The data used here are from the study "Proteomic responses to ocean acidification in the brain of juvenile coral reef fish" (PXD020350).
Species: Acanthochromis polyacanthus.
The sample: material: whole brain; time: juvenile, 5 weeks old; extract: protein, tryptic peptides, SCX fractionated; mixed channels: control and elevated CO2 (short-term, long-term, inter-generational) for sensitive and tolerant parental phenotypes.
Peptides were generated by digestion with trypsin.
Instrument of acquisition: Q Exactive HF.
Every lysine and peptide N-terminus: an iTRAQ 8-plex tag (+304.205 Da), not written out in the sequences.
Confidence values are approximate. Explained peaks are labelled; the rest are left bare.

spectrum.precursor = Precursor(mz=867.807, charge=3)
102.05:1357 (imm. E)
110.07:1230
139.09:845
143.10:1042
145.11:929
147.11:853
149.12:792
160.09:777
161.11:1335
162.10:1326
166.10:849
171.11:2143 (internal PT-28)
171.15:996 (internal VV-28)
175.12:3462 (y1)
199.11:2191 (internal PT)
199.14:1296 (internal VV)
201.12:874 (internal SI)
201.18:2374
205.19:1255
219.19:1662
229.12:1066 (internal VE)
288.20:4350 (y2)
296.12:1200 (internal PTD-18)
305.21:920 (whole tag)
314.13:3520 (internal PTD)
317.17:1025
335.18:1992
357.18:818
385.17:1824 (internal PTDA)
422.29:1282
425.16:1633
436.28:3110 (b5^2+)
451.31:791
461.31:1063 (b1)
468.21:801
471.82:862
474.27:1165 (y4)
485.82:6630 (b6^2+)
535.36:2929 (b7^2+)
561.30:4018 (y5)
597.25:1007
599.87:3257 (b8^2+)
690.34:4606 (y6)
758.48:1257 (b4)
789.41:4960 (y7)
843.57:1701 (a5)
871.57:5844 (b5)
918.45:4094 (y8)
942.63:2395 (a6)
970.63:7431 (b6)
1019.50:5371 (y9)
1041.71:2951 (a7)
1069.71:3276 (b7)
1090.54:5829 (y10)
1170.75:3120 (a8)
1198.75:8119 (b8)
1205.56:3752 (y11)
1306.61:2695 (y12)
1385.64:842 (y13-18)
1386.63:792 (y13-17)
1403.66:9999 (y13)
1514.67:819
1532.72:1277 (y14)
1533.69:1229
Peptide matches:
  RLPSIVVEPTDATEVESGELR (0.99)
Mods: only the fixed ones
Calculated mass: 2600.3964 Da
Intensity explained: 82%
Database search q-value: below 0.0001
Source protein: Protein LBH-like (A0A3Q1FIY2)
Location: 41-61
Neutral mass: 2600.399 Da
Order not shown by the fragments: L2-S4, G18-E19